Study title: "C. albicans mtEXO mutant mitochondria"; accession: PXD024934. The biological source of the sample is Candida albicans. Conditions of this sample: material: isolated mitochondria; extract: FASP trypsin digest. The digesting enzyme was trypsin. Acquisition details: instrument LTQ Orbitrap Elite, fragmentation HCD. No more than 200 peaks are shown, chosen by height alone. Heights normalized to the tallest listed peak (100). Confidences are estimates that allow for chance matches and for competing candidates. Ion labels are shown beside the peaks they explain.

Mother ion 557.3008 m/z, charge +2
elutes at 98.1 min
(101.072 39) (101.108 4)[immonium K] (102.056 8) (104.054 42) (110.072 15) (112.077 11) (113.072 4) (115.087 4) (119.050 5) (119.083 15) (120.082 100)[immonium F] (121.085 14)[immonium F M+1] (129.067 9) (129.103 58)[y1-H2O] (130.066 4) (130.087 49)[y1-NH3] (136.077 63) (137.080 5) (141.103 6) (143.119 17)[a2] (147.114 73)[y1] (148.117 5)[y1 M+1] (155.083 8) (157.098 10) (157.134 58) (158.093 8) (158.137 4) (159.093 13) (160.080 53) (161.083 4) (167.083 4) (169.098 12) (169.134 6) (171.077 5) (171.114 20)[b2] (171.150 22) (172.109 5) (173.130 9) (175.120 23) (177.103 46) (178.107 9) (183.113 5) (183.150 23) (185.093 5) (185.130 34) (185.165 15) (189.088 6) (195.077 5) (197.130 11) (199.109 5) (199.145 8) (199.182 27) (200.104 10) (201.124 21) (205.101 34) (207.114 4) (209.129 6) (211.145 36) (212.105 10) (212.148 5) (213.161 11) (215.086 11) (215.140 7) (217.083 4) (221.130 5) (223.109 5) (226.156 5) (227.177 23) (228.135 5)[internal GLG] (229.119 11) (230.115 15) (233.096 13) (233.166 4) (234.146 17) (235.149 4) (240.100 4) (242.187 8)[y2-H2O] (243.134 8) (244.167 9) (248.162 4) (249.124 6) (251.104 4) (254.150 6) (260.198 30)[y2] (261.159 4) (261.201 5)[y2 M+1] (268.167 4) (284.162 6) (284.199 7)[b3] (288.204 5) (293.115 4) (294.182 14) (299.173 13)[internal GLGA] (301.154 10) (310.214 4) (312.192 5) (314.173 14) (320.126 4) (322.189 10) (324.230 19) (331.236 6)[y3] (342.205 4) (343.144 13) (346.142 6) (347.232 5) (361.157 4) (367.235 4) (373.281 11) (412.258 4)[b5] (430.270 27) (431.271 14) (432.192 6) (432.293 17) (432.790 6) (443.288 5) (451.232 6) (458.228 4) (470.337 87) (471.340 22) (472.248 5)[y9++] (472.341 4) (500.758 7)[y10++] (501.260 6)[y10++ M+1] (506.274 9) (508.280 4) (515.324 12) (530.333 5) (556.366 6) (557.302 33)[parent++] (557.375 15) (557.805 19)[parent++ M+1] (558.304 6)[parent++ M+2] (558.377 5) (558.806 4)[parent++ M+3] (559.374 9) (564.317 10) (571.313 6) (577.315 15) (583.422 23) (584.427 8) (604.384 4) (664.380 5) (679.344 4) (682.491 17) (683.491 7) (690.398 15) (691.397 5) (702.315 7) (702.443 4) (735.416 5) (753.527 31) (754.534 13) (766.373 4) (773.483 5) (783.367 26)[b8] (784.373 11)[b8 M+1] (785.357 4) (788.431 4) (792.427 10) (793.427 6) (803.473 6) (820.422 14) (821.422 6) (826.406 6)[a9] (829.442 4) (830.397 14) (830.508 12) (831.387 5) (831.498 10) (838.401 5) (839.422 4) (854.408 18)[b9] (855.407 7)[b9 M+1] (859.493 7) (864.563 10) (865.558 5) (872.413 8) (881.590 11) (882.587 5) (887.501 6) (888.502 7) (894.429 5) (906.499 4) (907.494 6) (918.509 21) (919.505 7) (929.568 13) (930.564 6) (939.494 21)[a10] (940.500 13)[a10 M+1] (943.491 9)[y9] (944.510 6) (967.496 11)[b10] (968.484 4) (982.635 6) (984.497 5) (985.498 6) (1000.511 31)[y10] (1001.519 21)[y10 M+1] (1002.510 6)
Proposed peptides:
- LGLGASFDALK plus a sodium ion in place of a proton (+21.982 Da), site not determined, 0.90
Protein's organism: Candida albicans | Observed mass: 1112.587 Da